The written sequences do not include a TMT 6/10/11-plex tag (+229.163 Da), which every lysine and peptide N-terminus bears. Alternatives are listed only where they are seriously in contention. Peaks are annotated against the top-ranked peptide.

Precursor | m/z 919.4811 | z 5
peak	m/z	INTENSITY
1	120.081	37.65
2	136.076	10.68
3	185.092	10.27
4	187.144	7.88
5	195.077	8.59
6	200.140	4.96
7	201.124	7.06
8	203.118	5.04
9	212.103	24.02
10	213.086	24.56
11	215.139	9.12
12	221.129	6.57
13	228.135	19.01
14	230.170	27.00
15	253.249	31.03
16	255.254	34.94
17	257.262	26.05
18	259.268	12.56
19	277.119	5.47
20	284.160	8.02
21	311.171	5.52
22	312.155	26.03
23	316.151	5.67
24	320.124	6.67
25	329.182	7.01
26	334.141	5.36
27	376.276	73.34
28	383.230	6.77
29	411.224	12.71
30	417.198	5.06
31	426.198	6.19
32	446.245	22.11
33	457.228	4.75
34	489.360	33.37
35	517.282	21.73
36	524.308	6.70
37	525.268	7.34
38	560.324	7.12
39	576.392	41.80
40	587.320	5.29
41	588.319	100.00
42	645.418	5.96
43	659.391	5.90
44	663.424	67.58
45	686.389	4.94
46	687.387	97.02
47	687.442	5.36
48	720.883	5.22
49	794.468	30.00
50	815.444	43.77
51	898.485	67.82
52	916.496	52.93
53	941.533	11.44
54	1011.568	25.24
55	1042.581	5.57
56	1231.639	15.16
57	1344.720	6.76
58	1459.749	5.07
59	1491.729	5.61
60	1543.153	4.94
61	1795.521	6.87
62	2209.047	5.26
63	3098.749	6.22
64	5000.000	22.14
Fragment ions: y1 376.276, y2 489.360, y3 576.392, y4 663.424, y5 794.468, y6 941.533, y7 1042.581, b2 446.245, b3 517.282, b4 588.319, b5 687.387, b6 815.444, b7 916.496, b10 1231.639, b11 1344.720, y4-H2O 645.418, b7-H2O 898.485, b8-H2O 1011.568, a4 560.324, a5 659.391, PD-CO internal 185.092, TL-CO internal 187.144, VQ-CO internal 200.140, LS internal 201.124, NP internal 212.103, PD internal 213.086, TL internal 215.139, VQ internal 228.135, FE internal 277.119, VQT-H2O internal 311.171, PDV internal 312.155, LSD internal 316.151, DGF internal 320.124, VQT internal 329.182, GFE internal 334.141, PDVV internal 411.224, TLSD internal 417.198, NPDV internal 426.198, PDVVL internal 524.308, immonium F 120.081, immonium Y 136.076, whole tag 230.170
ID: TDAAVQTLSDINPDVVLESYTLNITTVDGFETFMSSLK (fairly confident, 90%)
Mods: only the fixed ones | Calculated mass: 4592.3501 Da | Bonds covered: 15 of 37 | Protein match: Ubiquitin-like modifier-activating enzyme 5 (KIW84_051696, A0A9D5ADZ1) | Residues: 140-177 | Neutral mass: 4592.369 Da

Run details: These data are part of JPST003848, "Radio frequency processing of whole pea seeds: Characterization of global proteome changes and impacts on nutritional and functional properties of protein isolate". Source organism: Lathyrus oleraceus subsp. oleraceus. Sample conditions: material: seed protein isolate. The proteins had been digested by trypsin. Acquired on Q Exactive.